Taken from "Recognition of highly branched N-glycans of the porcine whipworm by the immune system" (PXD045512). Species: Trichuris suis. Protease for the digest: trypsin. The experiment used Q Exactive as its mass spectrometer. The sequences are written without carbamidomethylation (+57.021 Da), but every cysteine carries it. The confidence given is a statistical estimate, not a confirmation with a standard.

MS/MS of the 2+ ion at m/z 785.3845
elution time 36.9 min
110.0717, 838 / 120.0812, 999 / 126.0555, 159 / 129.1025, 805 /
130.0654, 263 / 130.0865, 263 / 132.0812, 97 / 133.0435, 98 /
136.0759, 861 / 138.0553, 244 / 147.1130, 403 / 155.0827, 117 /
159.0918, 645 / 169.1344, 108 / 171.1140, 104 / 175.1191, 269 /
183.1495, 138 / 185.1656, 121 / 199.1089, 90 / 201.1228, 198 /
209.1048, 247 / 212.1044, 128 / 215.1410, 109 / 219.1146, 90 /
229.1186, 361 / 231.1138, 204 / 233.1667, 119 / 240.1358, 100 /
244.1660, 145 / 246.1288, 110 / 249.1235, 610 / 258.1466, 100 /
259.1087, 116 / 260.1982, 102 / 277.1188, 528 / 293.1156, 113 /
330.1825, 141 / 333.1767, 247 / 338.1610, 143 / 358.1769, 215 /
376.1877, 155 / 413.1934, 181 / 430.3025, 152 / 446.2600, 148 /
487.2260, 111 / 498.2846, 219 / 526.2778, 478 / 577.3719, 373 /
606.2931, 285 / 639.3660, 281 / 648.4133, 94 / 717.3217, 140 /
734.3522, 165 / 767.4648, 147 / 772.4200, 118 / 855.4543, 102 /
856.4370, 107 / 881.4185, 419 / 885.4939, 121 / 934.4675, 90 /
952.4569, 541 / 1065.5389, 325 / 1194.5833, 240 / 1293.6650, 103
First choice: EFVELAFQCIGEK [high]
Formula: C71H108N16O22S
Calculated mass: 1568.7545 Da
Precursor error: -0.0 ppm
Matched intensity: 43%
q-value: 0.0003
Precursor neutral mass: 1568.754 Da
Fragment matches:
110.0717, 838 ? / 120.0812, 999 imm F / 126.0555, 159 ? / 129.1025, 805 y(1)-18 /
130.0654, 263 ? / 130.0865, 263 y(1)-17 / 132.0812, 97 ? / 133.0435, 98 imm C(cam) /
136.0759, 861 ? / 138.0553, 244 ? / 147.1130, 403 y(1) / 155.0827, 117 ? /
159.0918, 645 ? / 169.1344, 108 ? / 171.1140, 104 ? / 175.1191, 269 ? /
183.1495, 138 ? / 185.1656, 121 ? / 199.1089, 90 ? / 201.1228, 198 ? /
209.1048, 247 ? / 212.1044, 128 ? / 215.1410, 109 ? / 219.1146, 90 ? /
229.1186, 361 ? / 231.1138, 204 ? / 233.1667, 119 ? / 240.1358, 100 ? /
244.1660, 145 ? / 246.1288, 110 ? / 249.1235, 610 a(2) / 258.1466, 100 y(2)-18 /
259.1087, 116 b(2)-18 / 260.1982, 102 ? / 277.1188, 528 b(2) / 293.1156, 113 ? /
330.1825, 141 ? / 333.1767, 247 y(3) / 338.1610, 143 ? / 358.1769, 215 b(3)-18 /
376.1877, 155 b(3) / 413.1934, 181 ? / 430.3025, 152 ? / 446.2600, 148 y(4) /
487.2260, 111 ? / 498.2846, 219 ? / 526.2778, 478 ? / 577.3719, 373 ? /
606.2931, 285 y(5) / 639.3660, 281 ? / 648.4133, 94 ? / 717.3217, 140 y(6)-17 /
734.3522, 165 y(6) / 767.4648, 147 ? / 772.4200, 118 ? / 855.4543, 102 ? /
856.4370, 107 ? / 881.4185, 419 y(7) / 885.4939, 121 ? / 934.4675, 90 ? /
952.4569, 541 y(8) / 1065.5389, 325 y(9) / 1194.5833, 240 y(10) / 1293.6650, 103 ?